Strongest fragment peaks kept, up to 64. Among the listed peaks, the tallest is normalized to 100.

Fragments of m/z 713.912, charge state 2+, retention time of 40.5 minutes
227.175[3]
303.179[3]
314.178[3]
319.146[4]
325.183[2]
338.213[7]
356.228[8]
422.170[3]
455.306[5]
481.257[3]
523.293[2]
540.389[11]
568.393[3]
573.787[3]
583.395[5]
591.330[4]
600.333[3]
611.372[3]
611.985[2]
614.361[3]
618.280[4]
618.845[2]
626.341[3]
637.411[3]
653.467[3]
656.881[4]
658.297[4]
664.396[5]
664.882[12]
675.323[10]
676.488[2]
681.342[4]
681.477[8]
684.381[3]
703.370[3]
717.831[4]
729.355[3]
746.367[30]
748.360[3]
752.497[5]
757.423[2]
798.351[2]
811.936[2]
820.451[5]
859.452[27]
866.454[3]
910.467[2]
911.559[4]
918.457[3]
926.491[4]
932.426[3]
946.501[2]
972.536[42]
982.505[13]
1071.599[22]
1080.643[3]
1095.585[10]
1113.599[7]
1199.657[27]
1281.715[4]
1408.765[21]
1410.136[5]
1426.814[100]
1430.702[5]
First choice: VKQVLLAQAEAEK (99%)
Molecular formula: C63H111N17O20
Bond coverage: 7 of 12
Protein match: Flotillin-2 (FLOT2, Q14254)
Measured neutral mass: 1425.809 Da
Fragment annotation:
int LL	227.18
b3-H2O	338.21
b3	356.23
b4	455.31
a5	540.39
b5	568.39
y11-H2O²⁺	591.33
y11²⁺	600.33
a6	653.47
y6-NH3	658.30
y6	675.32
b6	681.48
y7-NH3	729.36
y7	746.37
b7	752.50
y8	859.45
y9	972.54
y10	1071.60
b10	1080.64
y11	1199.66

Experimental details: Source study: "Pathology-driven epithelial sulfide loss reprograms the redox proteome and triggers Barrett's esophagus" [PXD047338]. This sample is of Homo sapiens origin. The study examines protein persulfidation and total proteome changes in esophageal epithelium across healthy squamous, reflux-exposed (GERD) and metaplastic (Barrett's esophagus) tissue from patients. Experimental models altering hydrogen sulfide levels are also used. Biopsies lysed in HEN buffer with NBF-Cl; persulfidated proteins enriched (dimedone-based switch) or total proteome after methanol/chloroform precipitation; trypsin digestion, HLB desalting; nanoLC C18 gradient, timsTOF Pro 2 PASEF DDA; PEAKS Online. Experimental condition: material: esophageal biopsy. The digest was prepared with trypsin. The mass spectrometer used for acquisition was timsTOF Pro 2.